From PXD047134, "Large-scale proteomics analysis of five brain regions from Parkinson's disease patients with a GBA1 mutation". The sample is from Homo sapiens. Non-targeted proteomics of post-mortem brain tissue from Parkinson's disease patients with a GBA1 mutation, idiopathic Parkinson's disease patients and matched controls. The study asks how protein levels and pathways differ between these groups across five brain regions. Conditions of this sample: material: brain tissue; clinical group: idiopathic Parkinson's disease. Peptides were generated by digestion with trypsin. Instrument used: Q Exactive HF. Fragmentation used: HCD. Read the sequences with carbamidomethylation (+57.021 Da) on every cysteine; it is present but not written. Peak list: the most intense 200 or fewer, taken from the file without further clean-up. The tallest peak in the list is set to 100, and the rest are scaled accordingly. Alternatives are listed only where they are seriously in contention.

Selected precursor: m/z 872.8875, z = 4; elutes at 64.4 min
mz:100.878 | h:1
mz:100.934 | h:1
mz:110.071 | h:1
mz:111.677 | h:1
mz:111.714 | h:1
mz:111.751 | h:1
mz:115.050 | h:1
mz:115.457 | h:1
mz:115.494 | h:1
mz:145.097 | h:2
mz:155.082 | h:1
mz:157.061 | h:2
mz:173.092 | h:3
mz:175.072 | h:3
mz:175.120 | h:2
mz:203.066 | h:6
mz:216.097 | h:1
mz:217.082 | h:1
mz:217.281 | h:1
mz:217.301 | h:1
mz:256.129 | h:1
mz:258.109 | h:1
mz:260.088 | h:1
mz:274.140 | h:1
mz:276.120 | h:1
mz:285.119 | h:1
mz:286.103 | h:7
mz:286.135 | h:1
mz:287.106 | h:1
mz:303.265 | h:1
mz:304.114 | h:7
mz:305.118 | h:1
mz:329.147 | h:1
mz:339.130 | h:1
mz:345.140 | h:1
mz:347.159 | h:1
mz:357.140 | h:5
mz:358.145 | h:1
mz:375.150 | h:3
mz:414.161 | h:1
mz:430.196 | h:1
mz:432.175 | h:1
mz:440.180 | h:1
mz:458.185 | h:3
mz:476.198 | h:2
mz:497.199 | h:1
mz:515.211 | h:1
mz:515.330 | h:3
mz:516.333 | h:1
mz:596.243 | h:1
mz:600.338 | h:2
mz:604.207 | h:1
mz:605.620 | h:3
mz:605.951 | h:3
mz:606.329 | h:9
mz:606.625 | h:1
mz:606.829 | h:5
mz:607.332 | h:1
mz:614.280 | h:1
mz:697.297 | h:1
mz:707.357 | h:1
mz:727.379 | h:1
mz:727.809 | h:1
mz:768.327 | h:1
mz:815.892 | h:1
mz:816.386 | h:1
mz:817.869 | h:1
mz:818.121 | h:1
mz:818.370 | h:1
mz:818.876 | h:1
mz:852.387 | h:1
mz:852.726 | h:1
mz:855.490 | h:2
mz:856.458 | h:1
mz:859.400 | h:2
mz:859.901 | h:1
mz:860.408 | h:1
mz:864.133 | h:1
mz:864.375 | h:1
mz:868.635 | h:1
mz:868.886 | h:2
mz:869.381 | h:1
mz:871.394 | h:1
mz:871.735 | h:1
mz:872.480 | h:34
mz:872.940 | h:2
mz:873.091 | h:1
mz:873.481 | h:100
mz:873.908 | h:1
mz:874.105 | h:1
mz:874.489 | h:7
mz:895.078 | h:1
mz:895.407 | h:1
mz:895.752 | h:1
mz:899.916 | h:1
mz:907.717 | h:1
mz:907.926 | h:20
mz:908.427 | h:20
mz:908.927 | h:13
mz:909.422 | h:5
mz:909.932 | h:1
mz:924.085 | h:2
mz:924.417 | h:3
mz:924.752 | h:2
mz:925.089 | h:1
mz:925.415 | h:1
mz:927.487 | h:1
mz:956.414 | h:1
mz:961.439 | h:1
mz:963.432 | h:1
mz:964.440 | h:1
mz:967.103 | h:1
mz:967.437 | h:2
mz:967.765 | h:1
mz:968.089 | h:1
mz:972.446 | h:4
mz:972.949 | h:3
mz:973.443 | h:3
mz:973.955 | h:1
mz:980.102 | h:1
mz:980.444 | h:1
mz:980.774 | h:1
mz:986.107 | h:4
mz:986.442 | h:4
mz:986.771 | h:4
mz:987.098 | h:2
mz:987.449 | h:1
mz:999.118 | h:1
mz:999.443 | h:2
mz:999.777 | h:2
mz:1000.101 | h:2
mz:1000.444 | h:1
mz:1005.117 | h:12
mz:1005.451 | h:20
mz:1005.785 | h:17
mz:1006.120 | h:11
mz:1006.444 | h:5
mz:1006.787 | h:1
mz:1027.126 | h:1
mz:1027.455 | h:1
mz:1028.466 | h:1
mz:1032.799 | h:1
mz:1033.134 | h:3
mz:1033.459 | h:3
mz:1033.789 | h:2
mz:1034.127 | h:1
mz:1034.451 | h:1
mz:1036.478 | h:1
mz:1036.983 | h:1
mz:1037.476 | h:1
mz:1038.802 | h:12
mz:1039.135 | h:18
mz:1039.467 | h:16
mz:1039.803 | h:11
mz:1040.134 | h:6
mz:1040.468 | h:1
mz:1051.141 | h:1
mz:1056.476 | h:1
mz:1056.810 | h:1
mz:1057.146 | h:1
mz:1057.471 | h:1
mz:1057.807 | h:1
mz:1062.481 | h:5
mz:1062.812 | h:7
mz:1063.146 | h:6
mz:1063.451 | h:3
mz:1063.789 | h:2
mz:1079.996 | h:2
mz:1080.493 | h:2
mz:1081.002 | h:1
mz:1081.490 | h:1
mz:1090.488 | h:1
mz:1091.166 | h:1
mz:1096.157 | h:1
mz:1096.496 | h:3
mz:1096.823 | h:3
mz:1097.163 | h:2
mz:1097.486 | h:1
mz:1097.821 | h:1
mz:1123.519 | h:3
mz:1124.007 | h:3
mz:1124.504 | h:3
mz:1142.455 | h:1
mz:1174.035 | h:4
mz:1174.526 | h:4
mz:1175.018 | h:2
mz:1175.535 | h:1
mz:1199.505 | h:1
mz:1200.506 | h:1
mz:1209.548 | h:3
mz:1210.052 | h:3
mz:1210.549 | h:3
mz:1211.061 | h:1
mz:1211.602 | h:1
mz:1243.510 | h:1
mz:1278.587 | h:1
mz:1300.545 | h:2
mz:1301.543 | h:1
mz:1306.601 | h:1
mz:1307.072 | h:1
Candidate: SDTATGGESAGHATSSQEPSGCSDQRPAEDLNIR (0.99)
Modifications: only the fixed ones | Elemental formula: C136H218N46O60S | Intensity explained: 58% | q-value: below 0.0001 | Source protein: UBX domain-containing protein 4 (UBXN4, Q92575) | Residues: 165-198 | Precursor neutral mass: 3487.521 Da | Order taken from the database: S1-D2, G21-C22, S23-D24, Q25-R26, P27-D30, L31-I33
Annotated peaks: 110.071 -> immonium H, 115.050 -> internal GG, 145.097 -> internal TA-CO, 155.082 -> internal TA-H2O, 173.092 -> internal TA, 175.072 -> a2, 175.120 -> y1, 203.066 -> b2, 216.097 -> internal SQ, 217.082 -> internal DT, 256.129 -> internal TAT-H2O, 258.109 -> internal QE, 274.140 -> internal TAT, 276.120 -> a3, 286.103 -> b3-H2O, 287.106 -> b3-H2O M+1, 304.114 -> b3, 305.118 -> b3 M+1, 345.140 -> internal SQE, 357.140 -> b4-H2O, 358.145 -> b4-H2O M+1, 375.150 -> b4, 432.175 -> internal SSQE, 458.185 -> b5-H2O, 476.198 -> b5, 515.211 -> b6-H2O, 515.330 -> y4, 516.333 -> y4 M+1, 604.207 -> internal PSGCSD, 605.620 -> y16³⁺, 605.951 -> y16³⁺ M+1, 606.329 -> y10²⁺, 606.829 -> y10²⁺ M+1, 607.332 -> y10²⁺ M+2, 707.357 -> y12²⁺, 815.892 -> y14²⁺, 852.387 -> y23³⁺, 852.726 -> y23³⁺ M+1, 859.400 -> y15²⁺, 859.901 -> y15²⁺ M+1, 860.408 -> y15²⁺ M+2, 868.635 -> prec-NH3⁴⁺, 868.886 -> prec-NH3⁴⁺ M+1, 895.078 -> y25³⁺, 895.407 -> y25³⁺ M+1, 907.926 -> y16²⁺, 908.427 -> y16²⁺ M+1, 908.927 -> y16²⁺ M+2, 909.422 -> y16²⁺ M+3, 924.085 -> y26³⁺, 924.417 -> y26³⁺ M+1, 924.752 -> y26³⁺ M+2, 925.089 -> y26³⁺ M+3, 927.487 -> y8, 963.432 -> y17-H2O²⁺, 967.103 -> y27³⁺, 967.437 -> y27³⁺ M+1, 967.765 -> y27³⁺ M+2, 972.446 -> y17²⁺, 972.949 -> y17²⁺ M+1, 973.443 -> y17²⁺ M+2, 986.107 -> y28³⁺, 986.442 -> y28³⁺ M+1, 986.771 -> y28³⁺ M+2, 987.098 -> y28³⁺ M+3, 1005.117 -> y29³⁺, 1005.451 -> y29³⁺ M+1, 1005.785 -> y29³⁺ M+2, 1006.120 -> y29³⁺ M+3, 1036.478 -> y18²⁺, 1036.983 -> y18²⁺ M+1, 1037.476 -> y18²⁺ M+2, 1038.802 -> y30³⁺, 1039.135 -> y30³⁺ M+1, 1039.467 -> y30³⁺ M+2, 1039.803 -> y30³⁺ M+3, 1062.481 -> y31³⁺, 1062.812 -> y31³⁺ M+1, 1063.146 -> y31³⁺ M+2, 1079.996 -> y19²⁺, 1080.493 -> y19²⁺ M+1, 1081.002 -> y19²⁺ M+2, 1096.157 -> y32³⁺, 1096.496 -> y32³⁺ M+1, 1096.823 -> y32³⁺ M+2, 1097.163 -> y32³⁺ M+3, 1123.519 -> y20²⁺, 1142.455 -> b13, 1174.035 -> y21²⁺, 1209.548 -> y22²⁺, 1210.052 -> y22²⁺ M+1, 1210.549 -> y22²⁺ M+2, 1211.061 -> y22²⁺ M+3, 1243.510 -> b14, 1306.601 -> y24²⁺